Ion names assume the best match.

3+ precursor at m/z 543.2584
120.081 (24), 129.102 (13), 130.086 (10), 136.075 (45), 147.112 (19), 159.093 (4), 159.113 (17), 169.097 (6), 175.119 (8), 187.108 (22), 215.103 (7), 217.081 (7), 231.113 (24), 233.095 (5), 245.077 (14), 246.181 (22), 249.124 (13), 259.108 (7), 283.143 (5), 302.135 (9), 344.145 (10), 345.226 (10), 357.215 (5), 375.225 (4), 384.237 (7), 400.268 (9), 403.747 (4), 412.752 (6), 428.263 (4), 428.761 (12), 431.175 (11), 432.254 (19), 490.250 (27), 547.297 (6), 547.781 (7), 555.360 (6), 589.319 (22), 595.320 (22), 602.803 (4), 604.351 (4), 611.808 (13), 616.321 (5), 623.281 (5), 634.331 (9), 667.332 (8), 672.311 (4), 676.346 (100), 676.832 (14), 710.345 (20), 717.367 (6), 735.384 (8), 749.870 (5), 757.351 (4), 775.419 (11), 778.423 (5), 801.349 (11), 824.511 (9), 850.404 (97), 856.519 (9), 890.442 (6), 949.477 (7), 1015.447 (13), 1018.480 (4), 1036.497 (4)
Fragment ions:
mz,ion
175.12,y1 +R
345.23,y3 +GL
432.25,y4 +S
595.32,y5 +Y
710.35,y6 +D
547.78,y9++ +REV
611.81,y10++ +Q
676.35,y11++ +E
749.87,y12++ +F
602.80,y10-H2O++
667.33,y11-H2O++
259.11,b2-H2O
672.31,b5-H2O
801.35,b6-H2O
1015.45,b8-H2O
249.12,a2
344.15,internal EVD
120.08,immonium F
136.08,immonium Y
Candidate sequences: {"EFEQREVDYSGLR": "90%"}
Molecular formula: C70H106N20O25
Theoretical neutral mass: 1626.7638 Da
Error: -6.4 ppm
Intensity explained: 40%
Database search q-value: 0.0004
Source protein: Protein CDV3 (Cdv3, Q4VAA2)
Position in protein: 112-124
Species: Mus musculus
Looks chimeric with: GGIRYSTDVSVDEVK (3+), giving y1 147.11, y2 246.18, y3 375.23, b4 384.24, y4 490.25, b5 547.30, y5 589.32, b6 634.33, y7 775.42, b8 850.40, y8 890.44, b9 949.48, b10 1036.50

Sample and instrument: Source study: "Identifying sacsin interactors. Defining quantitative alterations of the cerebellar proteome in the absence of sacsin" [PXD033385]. Species listed for the study: Homo sapiens and Mus musculus. Recorded for this sample: strain: C57BL/6; material: cerebellum; genotype: Sacs knockout; extract: whole tissue lysate (8 M urea); method: Orbitrap Exploris 480. Protein digestion was performed with trypsin. Ion dissociation was performed by HCD.